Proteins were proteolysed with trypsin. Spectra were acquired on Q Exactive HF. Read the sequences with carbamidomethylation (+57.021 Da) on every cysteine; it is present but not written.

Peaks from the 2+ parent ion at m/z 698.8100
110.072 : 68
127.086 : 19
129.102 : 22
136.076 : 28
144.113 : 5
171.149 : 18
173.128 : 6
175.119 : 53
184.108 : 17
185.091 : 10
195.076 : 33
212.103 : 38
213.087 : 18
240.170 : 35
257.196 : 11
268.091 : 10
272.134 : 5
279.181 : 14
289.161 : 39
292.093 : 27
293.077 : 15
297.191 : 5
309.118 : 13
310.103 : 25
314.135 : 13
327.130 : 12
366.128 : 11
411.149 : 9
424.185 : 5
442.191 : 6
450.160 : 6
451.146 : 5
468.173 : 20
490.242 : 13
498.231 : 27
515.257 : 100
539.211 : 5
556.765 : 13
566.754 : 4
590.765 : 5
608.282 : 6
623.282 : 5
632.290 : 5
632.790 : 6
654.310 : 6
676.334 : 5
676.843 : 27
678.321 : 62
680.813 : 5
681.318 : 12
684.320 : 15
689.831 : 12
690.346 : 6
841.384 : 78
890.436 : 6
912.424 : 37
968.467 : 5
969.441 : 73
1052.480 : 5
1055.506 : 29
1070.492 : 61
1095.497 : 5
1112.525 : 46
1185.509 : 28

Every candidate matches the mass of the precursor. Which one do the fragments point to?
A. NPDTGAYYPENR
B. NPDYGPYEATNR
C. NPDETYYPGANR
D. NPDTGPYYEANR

Pick A, NPDTGAYYPENR. How many b and y ions match? 11 for A, 6 for B, 6 for C and 8 for D.

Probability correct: 0.99
Fragment assignments: {"immonium Y": 136.076, "y1": 175.119, "a2": 184.108, "int. PD-28": 185.091, "b2-17": 195.076, "b2": 212.103, "int. PD": 213.087, "y2-17": 272.134, "y2": 289.161, "b3-18": 309.118, "b3-17": 310.103, "int. PDT": 314.135, "b3": 327.130, "b4-17": 411.149, "int. YYP": 424.185, "int. PDTGA": 442.191, "b5-17": 468.173, "y4-17": 498.231, "y4": 515.257, "b6-17": 539.211, "y11-18^2+": 632.790, "y5": 678.321, "y6": 841.384, "y7": 912.424, "y8": 969.441, "y9-18": 1052.480, "y9": 1070.492, "y10": 1185.509}